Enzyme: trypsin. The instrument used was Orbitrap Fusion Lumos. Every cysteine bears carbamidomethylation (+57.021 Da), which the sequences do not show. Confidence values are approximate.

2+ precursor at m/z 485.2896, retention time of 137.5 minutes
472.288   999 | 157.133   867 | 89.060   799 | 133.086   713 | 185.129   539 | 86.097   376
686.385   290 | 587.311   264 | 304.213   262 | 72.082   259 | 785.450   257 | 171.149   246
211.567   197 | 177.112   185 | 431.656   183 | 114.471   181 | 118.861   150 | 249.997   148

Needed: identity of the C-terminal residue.
The residue is arginine (R).

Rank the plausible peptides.
  AIVVDPLSR | secure

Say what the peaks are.
immonium V at 72.082, immonium L/I at 86.097, a2 at 157.133, b2 at 185.129, y4 at 472.288, y5 at 587.311, y6 at 686.385, y7 at 785.450

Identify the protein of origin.
Low-density lipoprotein receptor-related protein 8 (LRP8, A0A2B4RUZ0), residues 707 to 715.

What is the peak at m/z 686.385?
m/z 686.385 represents y6, namely the last 6 residues (VDPLSR), charge 1+.

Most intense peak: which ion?
m/z 472.288 represents y4, namely the last 4 residues (PLSR), charge 1+.

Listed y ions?
y4, y5, y6 and y7.